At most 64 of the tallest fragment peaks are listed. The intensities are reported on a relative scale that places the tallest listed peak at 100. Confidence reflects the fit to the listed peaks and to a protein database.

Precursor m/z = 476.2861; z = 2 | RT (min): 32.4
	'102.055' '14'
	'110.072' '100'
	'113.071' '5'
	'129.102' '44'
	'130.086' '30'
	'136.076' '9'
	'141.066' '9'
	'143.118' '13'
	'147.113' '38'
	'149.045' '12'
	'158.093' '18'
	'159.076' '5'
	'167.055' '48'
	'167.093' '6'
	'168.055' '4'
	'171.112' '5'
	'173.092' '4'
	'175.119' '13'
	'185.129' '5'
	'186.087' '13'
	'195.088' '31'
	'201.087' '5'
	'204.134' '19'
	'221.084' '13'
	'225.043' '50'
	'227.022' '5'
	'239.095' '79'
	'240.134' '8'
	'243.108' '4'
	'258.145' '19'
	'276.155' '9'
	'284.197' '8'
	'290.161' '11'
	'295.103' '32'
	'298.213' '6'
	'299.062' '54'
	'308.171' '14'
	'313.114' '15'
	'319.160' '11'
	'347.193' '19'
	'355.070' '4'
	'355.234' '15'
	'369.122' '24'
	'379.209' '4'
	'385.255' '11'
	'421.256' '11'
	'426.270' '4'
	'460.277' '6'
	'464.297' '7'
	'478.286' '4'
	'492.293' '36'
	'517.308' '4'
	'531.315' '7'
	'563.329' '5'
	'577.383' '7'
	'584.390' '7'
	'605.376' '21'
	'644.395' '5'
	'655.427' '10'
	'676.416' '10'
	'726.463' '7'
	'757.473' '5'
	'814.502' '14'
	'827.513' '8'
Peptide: HGLLAIAEK
Certainty: 0.99
Next best: none
Modified residues: none
Elemental formula: C43H74N12O12
Intensity explained: 47%
Backbone bonds with an ion: 8 of 8
Fragment ions:
	'102.055' '14' <imm. E>
	'110.072' '100' <imm. H>
	'113.071' '5' <?>
	'129.102' '44' <y1-H2O+>
	'130.086' '30' <y1-NH3+>
	'136.076' '9' <?>
	'141.066' '9' <?>
	'143.118' '13' <?>
	'147.113' '38' <y1+>
	'149.045' '12' <?>
	'158.093' '18' <?>
	'159.076' '5' <?>
	'167.055' '48' <?>
	'167.093' '6' <a2+>
	'168.055' '4' <?>
	'171.112' '5' <?>
	'173.092' '4' <?>
	'175.119' '13' <?>
	'185.129' '5' <?>
	'186.087' '13' <?>
	'195.088' '31' <b2+>
	'201.087' '5' <?>
	'204.134' '19' <?>
	'221.084' '13' <?>
	'225.043' '50' <?>
	'227.022' '5' <?>
	'239.095' '79' <?>
	'240.134' '8' <?>
	'243.108' '4' <?>
	'258.145' '19' <y2-H2O+>
	'276.155' '9' <y2+>
	'284.197' '8' <internal GLL>
	'290.161' '11' <b3-H2O+>
	'295.103' '32' <?>
	'298.213' '6' <internal LLA>
	'299.062' '54' <?>
	'308.171' '14' <b3+>
	'313.114' '15' <?>
	'319.160' '11' <?>
	'347.193' '19' <y3+>
	'355.070' '4' <?>
	'355.234' '15' <internal GLLA>
	'369.122' '24' <?>
	'379.209' '4' <?>
	'385.255' '11' <?>
	'421.256' '11' <b4+>
	'426.270' '4' <?>
	'460.277' '6' <y4+>
	'464.297' '7' <a5+>
	'478.286' '4' <?>
	'492.293' '36' <b5+>
	'517.308' '4' <?>
	'531.315' '7' <y5+>
	'563.329' '5' <?>
	'577.383' '7' <a6+>
	'584.390' '7' <?>
	'605.376' '21' <b6+>
	'644.395' '5' <y6+>
	'655.427' '10' <?>
	'676.416' '10' <b7+>
	'726.463' '7' <?>
	'757.473' '5' <?>
	'814.502' '14' <y8+>
	'827.513' '8' <?>

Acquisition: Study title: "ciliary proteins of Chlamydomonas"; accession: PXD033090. Sample: Chlamydomonas reinhardtii. Sample conditions: strain: 21gr (CC-1690, mt+); genotype: wild type; material: cilia. Digestion: trypsin. MS instrument: Q Exactive HF | fragmentation: HCD.